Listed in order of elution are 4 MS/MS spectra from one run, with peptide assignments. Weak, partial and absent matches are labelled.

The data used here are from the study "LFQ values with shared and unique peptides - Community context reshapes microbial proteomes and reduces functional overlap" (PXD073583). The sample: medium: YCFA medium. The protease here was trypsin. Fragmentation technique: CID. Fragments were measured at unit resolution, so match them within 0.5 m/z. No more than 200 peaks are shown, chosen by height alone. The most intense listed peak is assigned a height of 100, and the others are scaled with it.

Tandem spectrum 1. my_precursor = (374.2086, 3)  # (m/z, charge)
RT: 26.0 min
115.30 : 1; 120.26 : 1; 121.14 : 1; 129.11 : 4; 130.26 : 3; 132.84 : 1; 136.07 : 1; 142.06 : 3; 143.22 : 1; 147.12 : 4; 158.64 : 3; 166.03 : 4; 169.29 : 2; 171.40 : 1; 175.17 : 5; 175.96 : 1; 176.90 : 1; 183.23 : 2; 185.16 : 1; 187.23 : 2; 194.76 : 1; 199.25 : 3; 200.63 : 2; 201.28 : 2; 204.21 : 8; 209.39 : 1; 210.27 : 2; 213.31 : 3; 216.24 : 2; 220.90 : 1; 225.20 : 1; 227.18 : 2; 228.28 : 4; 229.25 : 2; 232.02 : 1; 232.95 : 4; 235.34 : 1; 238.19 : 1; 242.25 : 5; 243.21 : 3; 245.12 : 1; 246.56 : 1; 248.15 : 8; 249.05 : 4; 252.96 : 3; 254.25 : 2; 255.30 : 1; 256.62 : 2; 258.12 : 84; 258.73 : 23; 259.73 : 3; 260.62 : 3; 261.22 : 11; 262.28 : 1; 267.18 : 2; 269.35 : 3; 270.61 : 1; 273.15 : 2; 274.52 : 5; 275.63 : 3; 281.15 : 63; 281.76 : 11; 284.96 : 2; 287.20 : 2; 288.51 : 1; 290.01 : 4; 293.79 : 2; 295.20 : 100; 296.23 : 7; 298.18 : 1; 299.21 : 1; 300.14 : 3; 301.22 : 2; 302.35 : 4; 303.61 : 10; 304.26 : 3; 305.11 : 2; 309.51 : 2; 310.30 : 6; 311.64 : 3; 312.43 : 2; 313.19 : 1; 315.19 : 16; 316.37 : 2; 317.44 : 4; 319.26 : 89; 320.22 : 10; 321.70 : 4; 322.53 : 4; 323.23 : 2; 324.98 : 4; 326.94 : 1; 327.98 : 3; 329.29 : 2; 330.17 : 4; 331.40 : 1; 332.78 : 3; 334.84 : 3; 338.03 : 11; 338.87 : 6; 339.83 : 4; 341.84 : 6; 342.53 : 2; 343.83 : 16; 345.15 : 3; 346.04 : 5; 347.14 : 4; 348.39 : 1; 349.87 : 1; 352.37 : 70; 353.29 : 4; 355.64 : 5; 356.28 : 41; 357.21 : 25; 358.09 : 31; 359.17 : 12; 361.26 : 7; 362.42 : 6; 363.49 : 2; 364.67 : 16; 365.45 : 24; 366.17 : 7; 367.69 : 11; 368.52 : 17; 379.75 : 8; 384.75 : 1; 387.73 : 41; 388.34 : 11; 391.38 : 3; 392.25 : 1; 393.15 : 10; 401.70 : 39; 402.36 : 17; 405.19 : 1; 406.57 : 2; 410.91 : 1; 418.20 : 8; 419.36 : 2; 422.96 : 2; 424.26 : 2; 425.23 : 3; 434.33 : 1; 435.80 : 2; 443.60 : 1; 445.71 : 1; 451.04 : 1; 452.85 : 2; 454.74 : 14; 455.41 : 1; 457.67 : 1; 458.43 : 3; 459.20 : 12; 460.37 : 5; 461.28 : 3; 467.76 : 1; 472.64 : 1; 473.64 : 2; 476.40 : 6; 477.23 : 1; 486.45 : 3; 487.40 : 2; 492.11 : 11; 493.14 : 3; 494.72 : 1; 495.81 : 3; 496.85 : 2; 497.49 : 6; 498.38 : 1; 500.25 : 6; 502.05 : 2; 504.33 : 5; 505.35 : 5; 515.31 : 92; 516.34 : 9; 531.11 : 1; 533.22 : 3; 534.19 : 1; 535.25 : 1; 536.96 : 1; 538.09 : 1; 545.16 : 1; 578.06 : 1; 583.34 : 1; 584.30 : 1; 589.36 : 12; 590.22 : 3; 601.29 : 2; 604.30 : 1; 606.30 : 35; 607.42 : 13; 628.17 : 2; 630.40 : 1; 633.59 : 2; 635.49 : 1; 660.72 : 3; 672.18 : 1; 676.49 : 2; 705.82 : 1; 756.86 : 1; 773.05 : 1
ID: GIHAINPVN(deam)GK (0.98)
Elemental formula: C49H81N15O15
Peak labels:
  515.31 y5
  319.26 y3
  258.12 y5++
  352.37 b7++
  401.70 b8++
  606.30 b6
  368.52 precursor-H2O+++
  315.19 y6++
  607.42 b6 isotope
  459.20 b9++
  303.61 b6++
  516.34 y5 isotope
  418.20 y4
  204.21 y2
  147.12 y1
  419.36 y4 isotope

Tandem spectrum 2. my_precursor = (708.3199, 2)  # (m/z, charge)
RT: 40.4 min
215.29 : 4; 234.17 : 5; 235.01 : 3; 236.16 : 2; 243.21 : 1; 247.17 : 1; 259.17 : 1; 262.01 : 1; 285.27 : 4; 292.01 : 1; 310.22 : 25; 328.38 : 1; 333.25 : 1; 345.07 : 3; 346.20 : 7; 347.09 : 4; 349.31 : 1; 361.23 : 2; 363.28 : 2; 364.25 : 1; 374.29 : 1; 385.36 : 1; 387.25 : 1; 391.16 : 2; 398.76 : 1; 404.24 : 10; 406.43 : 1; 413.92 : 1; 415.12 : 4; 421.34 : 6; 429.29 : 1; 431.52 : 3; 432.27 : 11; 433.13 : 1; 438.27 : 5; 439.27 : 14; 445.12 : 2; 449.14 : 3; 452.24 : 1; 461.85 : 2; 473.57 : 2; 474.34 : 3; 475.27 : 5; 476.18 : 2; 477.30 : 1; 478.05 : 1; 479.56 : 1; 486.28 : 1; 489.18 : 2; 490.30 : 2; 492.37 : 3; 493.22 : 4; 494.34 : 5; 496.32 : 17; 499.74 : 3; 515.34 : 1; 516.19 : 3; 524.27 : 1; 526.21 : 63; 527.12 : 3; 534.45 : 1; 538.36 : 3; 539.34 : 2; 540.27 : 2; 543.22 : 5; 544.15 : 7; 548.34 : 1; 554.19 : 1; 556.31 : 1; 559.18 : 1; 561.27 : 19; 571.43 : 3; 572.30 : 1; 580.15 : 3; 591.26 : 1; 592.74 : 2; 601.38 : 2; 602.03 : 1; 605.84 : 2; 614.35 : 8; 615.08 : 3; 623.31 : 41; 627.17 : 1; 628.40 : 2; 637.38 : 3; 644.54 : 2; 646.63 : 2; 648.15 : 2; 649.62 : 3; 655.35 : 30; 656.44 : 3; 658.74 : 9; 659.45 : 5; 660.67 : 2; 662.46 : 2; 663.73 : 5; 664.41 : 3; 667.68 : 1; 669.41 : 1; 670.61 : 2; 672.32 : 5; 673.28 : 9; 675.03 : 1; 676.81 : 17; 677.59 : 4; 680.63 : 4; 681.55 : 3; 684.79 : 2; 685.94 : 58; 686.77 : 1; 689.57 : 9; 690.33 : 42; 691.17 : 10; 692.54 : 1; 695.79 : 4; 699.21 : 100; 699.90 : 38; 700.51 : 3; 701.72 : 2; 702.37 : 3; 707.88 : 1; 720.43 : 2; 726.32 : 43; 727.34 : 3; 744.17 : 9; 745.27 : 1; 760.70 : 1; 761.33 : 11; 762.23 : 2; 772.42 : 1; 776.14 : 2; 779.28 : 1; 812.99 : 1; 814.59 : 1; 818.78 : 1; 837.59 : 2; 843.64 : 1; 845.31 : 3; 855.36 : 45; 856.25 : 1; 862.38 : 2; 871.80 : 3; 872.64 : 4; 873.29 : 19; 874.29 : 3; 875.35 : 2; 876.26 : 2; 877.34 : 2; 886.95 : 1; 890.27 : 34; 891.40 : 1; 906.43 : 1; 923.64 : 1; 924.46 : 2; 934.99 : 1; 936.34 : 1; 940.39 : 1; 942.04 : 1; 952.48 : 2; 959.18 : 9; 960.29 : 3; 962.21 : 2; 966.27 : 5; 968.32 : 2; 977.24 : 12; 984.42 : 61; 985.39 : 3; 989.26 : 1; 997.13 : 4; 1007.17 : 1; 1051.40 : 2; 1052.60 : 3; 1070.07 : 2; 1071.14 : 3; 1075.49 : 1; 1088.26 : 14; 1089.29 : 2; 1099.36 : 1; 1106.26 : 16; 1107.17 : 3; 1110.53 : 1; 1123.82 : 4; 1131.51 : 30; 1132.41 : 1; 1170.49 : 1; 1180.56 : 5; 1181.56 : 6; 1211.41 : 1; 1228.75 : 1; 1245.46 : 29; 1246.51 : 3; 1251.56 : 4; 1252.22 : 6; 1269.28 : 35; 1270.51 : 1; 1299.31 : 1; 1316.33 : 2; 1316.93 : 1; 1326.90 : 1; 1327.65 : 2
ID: VANFEEAESEYK (0.99)
Elemental formula: C62H90N14O24 | Specificity: one end was not made by the enzyme
Peak labels:
  699.21 precursor-H2O++
  526.21 y4
  984.42 y8
  855.36 y7
  726.32 y6
  690.33 b6
  623.31 y10++
  1269.28 b11
  890.27 b8
  655.35 y5
  1131.51 y9
  1245.46 y10
  310.22 y2
  561.27 b5
  873.29 b8-NH3
  1106.26 b10
  1088.26 b10-H2O
  439.27 y3
  977.24 b9
  761.33 b7
  432.27 b4
  404.24 a4
  691.17 b6 isotope
  744.17 b7-NH3
  658.74 y11++
  673.28 b6-NH3
  614.35 y10-H2O++
  544.15 b5-NH3
  672.32 b6-H2O
  543.22 b5-H2O
  415.12 b4-NH3
  1251.56 b11-H2O
  285.27 b3
  1107.17 b10 isotope
  985.39 y8 isotope
  527.12 y4 isotope
  656.44 y5 isotope
  727.34 y6 isotope
  874.29 b8-NH3 isotope
  1246.51 y10 isotope
  762.23 b7 isotope
  1089.29 b10-H2O isotope
  891.40 b8 isotope
  856.25 y7 isotope
  1132.41 y9 isotope
  745.27 b7-NH3 isotope
  433.13 b4 isotope

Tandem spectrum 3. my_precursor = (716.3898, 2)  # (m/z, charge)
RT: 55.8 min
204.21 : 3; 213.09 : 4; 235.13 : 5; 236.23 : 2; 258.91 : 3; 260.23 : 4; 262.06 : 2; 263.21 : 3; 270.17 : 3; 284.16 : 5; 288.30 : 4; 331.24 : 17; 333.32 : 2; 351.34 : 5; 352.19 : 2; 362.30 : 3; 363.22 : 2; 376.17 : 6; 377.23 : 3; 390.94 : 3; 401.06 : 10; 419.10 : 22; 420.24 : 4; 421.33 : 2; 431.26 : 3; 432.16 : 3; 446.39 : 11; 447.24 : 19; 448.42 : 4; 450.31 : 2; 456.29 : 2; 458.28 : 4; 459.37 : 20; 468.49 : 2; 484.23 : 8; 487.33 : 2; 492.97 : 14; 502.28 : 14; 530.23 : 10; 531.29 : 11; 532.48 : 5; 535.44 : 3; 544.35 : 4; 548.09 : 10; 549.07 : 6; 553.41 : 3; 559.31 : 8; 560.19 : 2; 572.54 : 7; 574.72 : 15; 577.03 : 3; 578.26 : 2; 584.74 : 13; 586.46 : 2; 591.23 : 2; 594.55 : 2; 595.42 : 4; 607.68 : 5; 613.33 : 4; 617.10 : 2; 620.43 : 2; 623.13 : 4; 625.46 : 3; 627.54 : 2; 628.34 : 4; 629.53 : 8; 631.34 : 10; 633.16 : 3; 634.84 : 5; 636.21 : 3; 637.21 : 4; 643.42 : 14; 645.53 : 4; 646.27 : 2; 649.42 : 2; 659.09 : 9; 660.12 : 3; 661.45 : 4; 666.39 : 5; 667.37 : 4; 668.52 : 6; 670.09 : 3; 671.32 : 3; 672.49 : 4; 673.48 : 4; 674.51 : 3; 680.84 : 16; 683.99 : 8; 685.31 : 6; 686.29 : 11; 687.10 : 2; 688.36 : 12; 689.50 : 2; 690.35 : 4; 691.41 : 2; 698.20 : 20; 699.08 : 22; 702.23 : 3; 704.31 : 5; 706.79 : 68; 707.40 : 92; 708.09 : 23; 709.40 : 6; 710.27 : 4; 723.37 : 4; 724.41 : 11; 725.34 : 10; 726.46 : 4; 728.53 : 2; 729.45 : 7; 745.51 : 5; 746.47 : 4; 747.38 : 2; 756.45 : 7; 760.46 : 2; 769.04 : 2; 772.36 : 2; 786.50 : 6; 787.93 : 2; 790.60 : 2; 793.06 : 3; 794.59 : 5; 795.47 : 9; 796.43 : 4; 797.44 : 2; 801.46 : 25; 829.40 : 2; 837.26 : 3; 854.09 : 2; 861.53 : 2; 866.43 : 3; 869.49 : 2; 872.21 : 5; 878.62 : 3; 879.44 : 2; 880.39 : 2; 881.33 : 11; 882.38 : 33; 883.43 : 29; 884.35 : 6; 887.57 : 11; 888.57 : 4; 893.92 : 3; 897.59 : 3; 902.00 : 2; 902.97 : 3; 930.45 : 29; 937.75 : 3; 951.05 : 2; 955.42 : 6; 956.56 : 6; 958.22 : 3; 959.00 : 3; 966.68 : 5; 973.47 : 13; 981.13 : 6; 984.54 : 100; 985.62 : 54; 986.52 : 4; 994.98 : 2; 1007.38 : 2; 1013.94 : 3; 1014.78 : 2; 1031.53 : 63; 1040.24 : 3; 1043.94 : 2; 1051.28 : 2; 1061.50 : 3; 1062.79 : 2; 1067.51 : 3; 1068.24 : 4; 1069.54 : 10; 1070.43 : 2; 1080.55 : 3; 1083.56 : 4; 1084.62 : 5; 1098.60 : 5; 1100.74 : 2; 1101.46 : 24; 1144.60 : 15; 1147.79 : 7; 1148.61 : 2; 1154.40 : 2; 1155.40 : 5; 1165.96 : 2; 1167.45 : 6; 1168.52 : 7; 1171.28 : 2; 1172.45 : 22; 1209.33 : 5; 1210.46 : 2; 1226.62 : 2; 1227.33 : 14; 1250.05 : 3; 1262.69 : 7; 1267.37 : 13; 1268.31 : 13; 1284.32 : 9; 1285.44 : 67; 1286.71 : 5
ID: SSLLTEDNLQALK (0.99)
Elemental formula: C61H106N16O23 | Specificity: one end was not made by the enzyme
Peak labels:
  707.40 precursor-H2O++
  1031.53 y9
  930.45 y8
  801.46 y7
  1101.46 b10
  1172.45 b11
  459.37 y4
  331.24 y3
  1144.60 y10
  502.28 b5
  973.47 b9
  686.29 y6
  631.34 b6
  629.53 y11++
  484.23 b5-H2O
  955.42 b9-H2O
  1083.56 b10-H2O
  613.33 b6-H2O
  270.17 b3-H2O
  687.10 y6 isotope

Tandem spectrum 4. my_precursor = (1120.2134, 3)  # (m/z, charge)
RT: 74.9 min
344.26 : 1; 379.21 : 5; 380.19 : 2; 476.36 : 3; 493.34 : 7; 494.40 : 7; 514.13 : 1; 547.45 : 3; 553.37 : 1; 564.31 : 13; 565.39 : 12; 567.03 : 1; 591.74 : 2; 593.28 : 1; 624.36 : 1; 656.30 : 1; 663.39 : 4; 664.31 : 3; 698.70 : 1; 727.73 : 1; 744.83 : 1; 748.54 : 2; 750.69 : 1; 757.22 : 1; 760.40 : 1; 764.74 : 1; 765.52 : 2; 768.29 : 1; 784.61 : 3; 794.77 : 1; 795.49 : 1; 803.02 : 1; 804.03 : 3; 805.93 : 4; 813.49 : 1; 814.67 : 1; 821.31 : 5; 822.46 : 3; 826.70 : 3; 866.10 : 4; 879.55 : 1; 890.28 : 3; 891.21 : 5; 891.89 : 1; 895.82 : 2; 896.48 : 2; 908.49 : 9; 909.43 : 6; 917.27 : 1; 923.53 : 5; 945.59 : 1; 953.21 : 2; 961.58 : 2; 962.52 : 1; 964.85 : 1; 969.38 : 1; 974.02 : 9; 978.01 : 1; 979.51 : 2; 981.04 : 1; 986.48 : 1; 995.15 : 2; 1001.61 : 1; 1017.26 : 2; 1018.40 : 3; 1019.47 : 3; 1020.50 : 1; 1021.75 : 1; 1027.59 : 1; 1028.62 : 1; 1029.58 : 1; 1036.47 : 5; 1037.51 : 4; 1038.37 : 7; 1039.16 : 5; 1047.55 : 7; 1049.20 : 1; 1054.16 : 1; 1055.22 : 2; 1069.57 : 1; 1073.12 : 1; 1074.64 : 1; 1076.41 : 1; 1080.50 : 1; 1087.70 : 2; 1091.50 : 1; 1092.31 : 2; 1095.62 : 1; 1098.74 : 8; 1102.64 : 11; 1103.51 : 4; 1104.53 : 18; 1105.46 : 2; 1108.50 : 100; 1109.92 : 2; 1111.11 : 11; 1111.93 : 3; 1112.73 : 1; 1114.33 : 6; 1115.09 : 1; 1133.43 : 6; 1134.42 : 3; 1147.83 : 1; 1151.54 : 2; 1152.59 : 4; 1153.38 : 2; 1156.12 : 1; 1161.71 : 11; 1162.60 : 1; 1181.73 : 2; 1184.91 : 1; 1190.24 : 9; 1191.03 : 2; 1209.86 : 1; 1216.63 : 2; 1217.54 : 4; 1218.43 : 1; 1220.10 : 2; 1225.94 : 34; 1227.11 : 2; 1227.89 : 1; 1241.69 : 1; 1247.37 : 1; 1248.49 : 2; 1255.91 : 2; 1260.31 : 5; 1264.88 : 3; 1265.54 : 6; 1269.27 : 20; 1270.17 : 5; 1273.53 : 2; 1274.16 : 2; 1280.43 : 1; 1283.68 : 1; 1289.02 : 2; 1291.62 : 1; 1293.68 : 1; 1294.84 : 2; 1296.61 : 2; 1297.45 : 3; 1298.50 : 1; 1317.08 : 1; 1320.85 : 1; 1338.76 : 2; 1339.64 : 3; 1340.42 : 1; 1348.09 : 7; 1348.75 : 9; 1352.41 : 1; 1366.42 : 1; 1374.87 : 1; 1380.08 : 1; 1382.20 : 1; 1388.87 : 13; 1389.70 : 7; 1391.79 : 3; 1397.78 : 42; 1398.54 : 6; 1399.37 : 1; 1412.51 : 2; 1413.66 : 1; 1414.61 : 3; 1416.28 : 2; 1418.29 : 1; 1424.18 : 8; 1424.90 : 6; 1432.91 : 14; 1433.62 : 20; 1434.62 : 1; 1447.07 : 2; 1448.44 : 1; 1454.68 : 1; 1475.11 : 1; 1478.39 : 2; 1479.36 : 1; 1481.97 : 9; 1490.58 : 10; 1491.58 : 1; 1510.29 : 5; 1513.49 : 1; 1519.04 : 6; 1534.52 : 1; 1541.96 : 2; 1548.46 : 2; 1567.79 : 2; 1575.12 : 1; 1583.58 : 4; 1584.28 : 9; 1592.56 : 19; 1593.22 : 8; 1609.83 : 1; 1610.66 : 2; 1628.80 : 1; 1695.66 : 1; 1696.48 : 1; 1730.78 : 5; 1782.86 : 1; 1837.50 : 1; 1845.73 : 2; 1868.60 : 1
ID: AVTLELGEPSDKVDLYDTFNN(deam)GASGTVANGFR (0.65); AVTLELGEPSDKVDLYDTFNNGASGTVAN(deam)GFR (0.25)
Peak labels (best match):
  1397.78 b27++
  1225.94 b23++
  1433.62 b28++
  1592.56 b31++
  1104.53 b20++
  564.31 y5
  1490.58 b29++
  1348.75 b26++
  1481.97 b29-H2O++
  908.49 y9
  974.02 b18++
  493.34 y4
  1047.55 b19++
  909.43 y9 isotope
  1265.54 y13
  1036.47 y11
  821.31 y8
  923.53 b17++
  1730.78 b16
  379.21 y3
  866.10 b16++
  663.39 y6
  1037.51 y11 isotope
  822.46 y8 isotope
  1151.54 y12
  953.21 y18++
  1273.53 y24++